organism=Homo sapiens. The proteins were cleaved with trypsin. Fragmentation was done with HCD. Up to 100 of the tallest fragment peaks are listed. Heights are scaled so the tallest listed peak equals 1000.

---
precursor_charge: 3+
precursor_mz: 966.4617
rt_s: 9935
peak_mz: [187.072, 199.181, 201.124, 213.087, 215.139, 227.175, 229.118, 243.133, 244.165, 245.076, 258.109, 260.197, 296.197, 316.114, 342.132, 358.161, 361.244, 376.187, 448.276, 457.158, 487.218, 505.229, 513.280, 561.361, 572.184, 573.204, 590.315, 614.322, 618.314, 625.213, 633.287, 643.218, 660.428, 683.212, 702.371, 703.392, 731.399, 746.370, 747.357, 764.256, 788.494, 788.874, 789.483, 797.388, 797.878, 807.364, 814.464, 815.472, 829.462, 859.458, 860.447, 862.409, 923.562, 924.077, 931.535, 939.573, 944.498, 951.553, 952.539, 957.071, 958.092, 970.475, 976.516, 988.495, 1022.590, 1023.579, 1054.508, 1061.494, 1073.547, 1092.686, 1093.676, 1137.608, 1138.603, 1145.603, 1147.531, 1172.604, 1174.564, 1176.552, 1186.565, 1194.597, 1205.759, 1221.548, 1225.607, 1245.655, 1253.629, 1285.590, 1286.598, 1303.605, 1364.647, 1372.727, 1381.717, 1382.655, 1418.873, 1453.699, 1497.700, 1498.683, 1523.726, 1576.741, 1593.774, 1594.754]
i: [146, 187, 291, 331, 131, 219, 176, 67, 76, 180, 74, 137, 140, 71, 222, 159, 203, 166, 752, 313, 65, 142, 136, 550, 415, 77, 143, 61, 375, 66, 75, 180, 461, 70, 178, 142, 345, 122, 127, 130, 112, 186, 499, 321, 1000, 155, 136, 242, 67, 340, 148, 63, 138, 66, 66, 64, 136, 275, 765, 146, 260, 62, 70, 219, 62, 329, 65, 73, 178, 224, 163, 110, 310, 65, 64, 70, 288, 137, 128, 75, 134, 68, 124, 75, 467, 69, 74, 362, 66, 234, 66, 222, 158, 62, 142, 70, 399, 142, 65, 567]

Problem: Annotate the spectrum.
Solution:
- y2 +LK, 260.197
- y3 +T, 361.244
- y4 +S, 448.276
- y5 +L, 561.361
- y6 +V, 660.428
- y7 +Q(deam), 789.483
- y8 +Y, 952.539
- y9 +A, 1023.579
- y10 +D, 1138.603
- y11 +D, 1253.629
- y12 +E, 1382.655
- y13 +D, 1497.700
- y14 +P, 1594.754
- y14 2+, 797.878
- y15 2+ +E, 862.409
- b2 +LL, 227.175
- b5 +EDF, 618.314
- b6 +L, 731.399
- b7 +Q, 859.458
- b8 +E, 988.495
- b10 +GE, 1174.564
- b11 +E, 1303.605
- y12-H2O, 1364.647
- y14-H2O, 1576.741
- y14-H2O 2+, 788.874
- b11-H2O, 1285.590
- b11-NH3, 1286.598
- a2, 199.181
- a5, 590.315
- int(EG), 187.072
- int(LS), 201.124
- int(PD), 213.087
- int(TL), 215.139
- int(Q(deam)V), 229.118
- int(LE), 243.133
- int(ED), 245.076
- int(QE), 258.109
- int(EGE), 316.114
- int(EPD), 342.132
- int(LED), 358.161
- int(DFL), 376.187
- int(PDED), 457.158
- int(LEDF), 505.229
- int(PDEDD), 572.184
- int(PDEDDA), 643.218

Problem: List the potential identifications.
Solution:
  LLEDFLQEGEEPDEDDAYQ(deam)VLSTLK	secure, 99%

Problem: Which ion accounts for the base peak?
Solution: The identity of the m/z 797.878 peak is y14 2+: the last 14 residues (PDEDDAYQVLSTLK), charge 2+.

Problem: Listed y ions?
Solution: y2, y3, y4, y5, y6, y7, y8, y9, y10, y11, y12, y13, y14 and y15.

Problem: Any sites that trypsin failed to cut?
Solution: No, none.

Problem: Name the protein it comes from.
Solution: Cohesin subunit SA-2 (STAG2, Q8N3U4), residues 668 to 692.